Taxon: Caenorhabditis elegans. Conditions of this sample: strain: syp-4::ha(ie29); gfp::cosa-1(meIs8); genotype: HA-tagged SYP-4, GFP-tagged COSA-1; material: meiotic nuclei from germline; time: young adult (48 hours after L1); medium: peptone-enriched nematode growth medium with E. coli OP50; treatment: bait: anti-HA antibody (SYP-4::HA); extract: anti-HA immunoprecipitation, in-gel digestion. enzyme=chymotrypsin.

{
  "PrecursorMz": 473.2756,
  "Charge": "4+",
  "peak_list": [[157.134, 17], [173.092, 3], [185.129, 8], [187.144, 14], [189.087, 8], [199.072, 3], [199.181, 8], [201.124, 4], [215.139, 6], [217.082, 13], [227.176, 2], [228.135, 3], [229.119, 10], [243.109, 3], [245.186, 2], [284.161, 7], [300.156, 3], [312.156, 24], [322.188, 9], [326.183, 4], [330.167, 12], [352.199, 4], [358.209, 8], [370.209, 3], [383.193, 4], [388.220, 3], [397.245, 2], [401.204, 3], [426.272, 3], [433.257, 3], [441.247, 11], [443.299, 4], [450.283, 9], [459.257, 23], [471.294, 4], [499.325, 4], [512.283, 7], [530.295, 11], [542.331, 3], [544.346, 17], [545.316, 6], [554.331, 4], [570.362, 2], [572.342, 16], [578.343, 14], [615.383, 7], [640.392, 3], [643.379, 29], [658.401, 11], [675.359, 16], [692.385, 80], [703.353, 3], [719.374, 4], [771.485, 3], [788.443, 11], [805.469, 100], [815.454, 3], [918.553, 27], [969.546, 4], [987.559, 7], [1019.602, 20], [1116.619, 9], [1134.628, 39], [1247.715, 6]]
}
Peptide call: TGKTAIAIDTIINQKRF
P(correct): 99%
Modifications: none
Chemical formula: C84H144N24O25
Precursor mass error: -0.1 ppm
Explained intensity: 86%
Backbone bonds with an ion: 12 of 16
Protein's organism: Caenorhabditis elegans
Neutral mass: 1889.073 Da
Peptide ends: one end was not made by the enzyme
Identified fragments: 157.134 [AI-CO internal]; 173.092 [TA internal]; 185.129 [AI internal]; 187.144 [TI-CO internal]; 189.087 [DT-CO internal]; 199.072 [DT-H2O internal]; 199.181 [II-CO internal]; 201.124 [ID-CO internal]; 215.139 [TI internal]; 217.082 [DT internal]; 227.176 [II internal]; 228.135 [IN internal]; 229.119 [ID internal]; 243.109 [NQ internal]; 300.156 [AID internal]; 312.156 [IDT-H2O internal]; 322.188 [y2]; 330.167 [IDT internal]; 358.209 [GKTA internal]; 370.209 [b4-H2O]; 388.220 [b4]; 401.204 [AIDT internal]; 433.257 [y3-NH3]; 441.247 [b5-H2O]; 450.283 [y3]; 459.257 [b5]; 544.346 [a6]; 554.331 [b6-H2O]; 572.342 [b6]; 578.343 [y4]; 615.383 [a7]; 643.379 [b7]; 675.359 [y5-NH3]; 692.385 [y5]; 788.443 [y6-NH3]; 805.469 [y6]; 918.553 [y7]; 1019.602 [y8]; 1116.619 [y9-H2O]; 1134.628 [y9]; 1247.715 [y10]